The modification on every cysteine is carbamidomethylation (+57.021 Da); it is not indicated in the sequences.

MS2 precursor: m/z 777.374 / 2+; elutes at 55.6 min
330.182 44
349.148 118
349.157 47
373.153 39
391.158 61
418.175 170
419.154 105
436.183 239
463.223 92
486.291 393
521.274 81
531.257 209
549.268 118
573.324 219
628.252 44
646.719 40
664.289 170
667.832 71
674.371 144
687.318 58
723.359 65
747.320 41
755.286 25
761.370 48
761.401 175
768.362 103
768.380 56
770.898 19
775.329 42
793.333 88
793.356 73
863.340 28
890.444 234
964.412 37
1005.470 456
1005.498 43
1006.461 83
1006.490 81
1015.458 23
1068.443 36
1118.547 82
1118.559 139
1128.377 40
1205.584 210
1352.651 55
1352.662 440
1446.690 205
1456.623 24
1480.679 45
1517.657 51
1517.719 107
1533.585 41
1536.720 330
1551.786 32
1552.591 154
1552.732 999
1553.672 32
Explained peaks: 486.291 [y4]; 573.324 [y5 +S]; 674.371 [y6 +T]; 761.401 [y7 +S]; 890.444 [y8 +E]; 1005.470 [y9 +D]; 1118.559 [y10 +L]; 1205.584 [y11 +S]; 1352.662 [y12 +F]; 349.148 [b3 +SNF]; 436.183 [b4 +S]; 549.268 [b5 +L]; 664.289 [b6 +D]; 793.333 [b7 +E]; 1068.443 [b10 +STS]; 667.832 [y12-H2O++]; 418.175 [b4-H2O]; 419.154 [b4-NH3]; 531.257 [b5-H2O]; 775.329 [b7-H2O]; 863.340 [b8-NH3]; 521.274 [a5]; 768.362 [prec-H2O++]
Shortlist: {"SNFSLDESTSPELK": "high"}
Mods: none
Chemical formula: C66H104N16O27
Calculated mass: 1552.7257 Da
Intensity explained: 55%
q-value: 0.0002
Measured neutral mass: 1552.733 Da
Order not shown by the fragments: S1-N2, P11-K14

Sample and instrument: Protease used: trypsin. Recorded on timsTOF HT.